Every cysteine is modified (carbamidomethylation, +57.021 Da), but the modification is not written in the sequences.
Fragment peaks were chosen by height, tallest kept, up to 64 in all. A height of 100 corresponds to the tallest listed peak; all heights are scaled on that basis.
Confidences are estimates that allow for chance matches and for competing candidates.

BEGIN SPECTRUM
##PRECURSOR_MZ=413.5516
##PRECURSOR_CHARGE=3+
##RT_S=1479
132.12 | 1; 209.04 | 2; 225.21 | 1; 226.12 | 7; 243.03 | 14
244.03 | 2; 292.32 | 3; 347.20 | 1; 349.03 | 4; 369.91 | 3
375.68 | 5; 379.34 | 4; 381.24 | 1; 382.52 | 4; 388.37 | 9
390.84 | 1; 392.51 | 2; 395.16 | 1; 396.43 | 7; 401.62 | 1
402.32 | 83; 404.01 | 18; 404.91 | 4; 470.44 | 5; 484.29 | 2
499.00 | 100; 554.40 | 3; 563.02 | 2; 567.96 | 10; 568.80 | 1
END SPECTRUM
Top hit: NQGDQLVHATR
Estimated probability: 99%
PTMs: none; Bond coverage: 5 of 10
Fragment annotation: y9 2+ 499.00, y7-H2O 2+ 404.01, b2 243.03, b2-NH3 226.12, y10 3+ 375.68, y8 2+ 470.44, y6 2+ 349.03, y5 2+ 292.32

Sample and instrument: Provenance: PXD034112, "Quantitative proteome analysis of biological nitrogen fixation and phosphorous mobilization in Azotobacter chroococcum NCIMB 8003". Sample details: organism: Azotobacter chroococcum; strain: NCIMB 8003; material: cells. Proteolysis: trypsin. Instrument: Orbitrap Fusion; fragmentation: CID. Low-resolution MS/MS; allow 0.5 m/z on fragment masses.